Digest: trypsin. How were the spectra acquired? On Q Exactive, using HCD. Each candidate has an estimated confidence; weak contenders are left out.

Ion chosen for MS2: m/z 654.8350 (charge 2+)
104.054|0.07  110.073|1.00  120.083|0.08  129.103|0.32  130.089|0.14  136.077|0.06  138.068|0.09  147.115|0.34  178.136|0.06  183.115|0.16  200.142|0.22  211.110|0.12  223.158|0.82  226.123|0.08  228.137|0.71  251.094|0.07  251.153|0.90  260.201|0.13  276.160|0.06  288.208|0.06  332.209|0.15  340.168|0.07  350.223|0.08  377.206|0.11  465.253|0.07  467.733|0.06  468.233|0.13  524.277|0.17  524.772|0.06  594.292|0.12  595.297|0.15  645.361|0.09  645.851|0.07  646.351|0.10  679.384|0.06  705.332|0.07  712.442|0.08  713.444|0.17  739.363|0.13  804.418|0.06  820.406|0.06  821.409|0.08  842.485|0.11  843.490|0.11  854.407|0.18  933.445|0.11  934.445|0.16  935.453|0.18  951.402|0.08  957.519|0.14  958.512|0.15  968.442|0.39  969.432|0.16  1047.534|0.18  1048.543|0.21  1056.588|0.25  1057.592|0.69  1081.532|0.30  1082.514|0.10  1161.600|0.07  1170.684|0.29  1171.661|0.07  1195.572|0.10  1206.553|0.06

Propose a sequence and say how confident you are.
INLNDNTFTEK
Certainty: near certain
Runners-up: none found

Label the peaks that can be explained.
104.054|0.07[?]  110.073|1.00[?]  120.083|0.08[imm. F]  129.103|0.32[y1-H2O]  130.089|0.14[y1-NH3]  136.077|0.06[?]  138.068|0.09[?]  147.115|0.34[y1]  178.136|0.06[?]  183.115|0.16[?]  200.142|0.22[a2]  211.110|0.12[b2-NH3]  223.158|0.82[?]  226.123|0.08[?]  228.137|0.71[b2]  251.094|0.07[?]  251.153|0.90[?]  260.201|0.13[?]  276.160|0.06[y2]  288.208|0.06[?]  332.209|0.15[?]  340.168|0.07[?]  350.223|0.08[?]  377.206|0.11[y3]  465.253|0.07[?]  467.733|0.06[?]  468.233|0.13[?]  524.277|0.17[y4]  524.772|0.06[?]  594.292|0.12[?]  595.297|0.15[?]  645.361|0.09[?]  645.851|0.07[?]  646.351|0.10[?]  679.384|0.06[?]  705.332|0.07[?]  712.442|0.08[?]  713.444|0.17[?]  739.363|0.13[y6]  804.418|0.06[?]  820.406|0.06[?]  821.409|0.08[?]  842.485|0.11[?]  843.490|0.11[?]  854.407|0.18[?]  933.445|0.11[?]  934.445|0.16[?]  935.453|0.18[?]  951.402|0.08[?]  957.519|0.14[?]  958.512|0.15[?]  968.442|0.39[y8]  969.432|0.16[?]  1047.534|0.18[?]  1048.543|0.21[?]  1056.588|0.25[?]  1057.592|0.69[?]  1081.532|0.30[y9]  1082.514|0.10[?]  1161.600|0.07[?]  1170.684|0.29[?]  1171.661|0.07[?]  1195.572|0.10[y10]  1206.553|0.06[?]

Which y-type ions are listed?
y1, y2, y3, y4, y6, y8, y9 and y10.

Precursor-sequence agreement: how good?
Theoretical m/z 654.8251; mass error +15.0 ppm.

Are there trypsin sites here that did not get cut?
There are none.